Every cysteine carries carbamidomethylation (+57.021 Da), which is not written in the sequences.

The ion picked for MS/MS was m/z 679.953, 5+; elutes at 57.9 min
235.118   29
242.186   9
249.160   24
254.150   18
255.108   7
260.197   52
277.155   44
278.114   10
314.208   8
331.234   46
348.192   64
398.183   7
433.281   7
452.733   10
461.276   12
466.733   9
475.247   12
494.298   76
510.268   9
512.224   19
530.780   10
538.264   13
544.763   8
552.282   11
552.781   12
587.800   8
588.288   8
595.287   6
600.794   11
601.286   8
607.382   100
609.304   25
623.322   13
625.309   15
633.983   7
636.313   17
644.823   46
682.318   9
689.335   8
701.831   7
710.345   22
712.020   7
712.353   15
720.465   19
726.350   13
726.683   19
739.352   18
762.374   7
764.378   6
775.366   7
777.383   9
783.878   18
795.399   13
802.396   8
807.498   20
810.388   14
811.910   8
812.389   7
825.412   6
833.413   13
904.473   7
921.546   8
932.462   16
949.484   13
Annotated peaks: y2 = 260.20, y3 = 331.23, y4 = 494.30, y5 = 607.38, y6 = 720.47, y7 = 807.50, y8 = 921.55, y8(2+) = 461.28, b5 = 538.26, b6 = 595.29, b7 = 682.32, b8 = 795.40, b9 = 932.46, b9(2+) = 466.73, b10(2+) = 552.28, b11(2+) = 609.30, b12(2+) = 644.82, b13(2+) = 710.35, b14(2+) = 783.88, b15(2+) = 833.41, b17(3+) = 633.98, b19(3+) = 726.35, y2-18 = 242.19, y3-17 = 314.21, b3-18 = 254.15, b8-18 = 777.38, b11-17(2+) = 600.79, b12-17(2+) = 636.31, b13-17(2+) = 701.83, b14-17(2+) = 775.37, a5 = 510.27, int. PH = 235.12, int. IY-28 = 249.16, int. IY = 277.16, int. YN = 278.11, int. IYA = 348.19, int. PHY = 398.18, int. PHYN = 512.22, int. PHYNL = 625.31, int. PHYNLN = 739.35, b10(2+) M+1 = 552.78, b19(3+) M+1 = 726.68
Top hit: LSAEHGSLHK(carb)NAMFVPHYNLNANSIIYALK
Estimated confidence: fairly confident
Intensity explained: 82%; Cleavages seen: 20 of 29; Measured neutral mass: 3394.729 Da; Order taken from the database: L1-H5, P16-H17, Y18-N19, L20-A22, L29-K30

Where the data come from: The peptides result from digestion with trypsin. Precursors were fragmented using HCD.